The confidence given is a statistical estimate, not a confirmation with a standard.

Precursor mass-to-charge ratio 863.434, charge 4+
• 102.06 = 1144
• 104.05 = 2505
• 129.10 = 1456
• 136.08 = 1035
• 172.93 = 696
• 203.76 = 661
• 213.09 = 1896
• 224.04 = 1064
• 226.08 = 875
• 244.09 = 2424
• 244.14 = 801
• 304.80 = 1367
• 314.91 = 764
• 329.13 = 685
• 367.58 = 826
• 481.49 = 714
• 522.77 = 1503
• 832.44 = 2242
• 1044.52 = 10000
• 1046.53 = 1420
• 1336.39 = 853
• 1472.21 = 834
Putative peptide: KQFETFQILNEKGEVVNEAAMPDLTDDQLK - 0.60 or other - 0.40
Marked peaks: y7+ (832.44), y9+ +PD (1044.52), y9++ (522.77), y1-H2O+ (129.10), PD internal (213.09), NE-H2O internal (226.08), NE internal (244.09), E immonium (102.06), M immonium (104.05)

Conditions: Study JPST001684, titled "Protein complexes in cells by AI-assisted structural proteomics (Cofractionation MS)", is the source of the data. The sample analysed here came from Bacillus subtilis subsp. subtilis str. 168. The study maps protein–protein interactions in Bacillus subtilis by combining in-cell crosslinking MS, co-fractionation MS and AlphaFold-Multimer structure prediction. In this co-fractionation dataset, lysates of cells crosslinked in vivo with DSSO and of untreated cells (three replicates each) were separated by size exclusion chromatography and fractions analysed by label-free LC-MS/MS to compare co-elution profiles. The sample: strain: 168. Proteins were digested with trypsin. The peptides were measured on Q Exactive.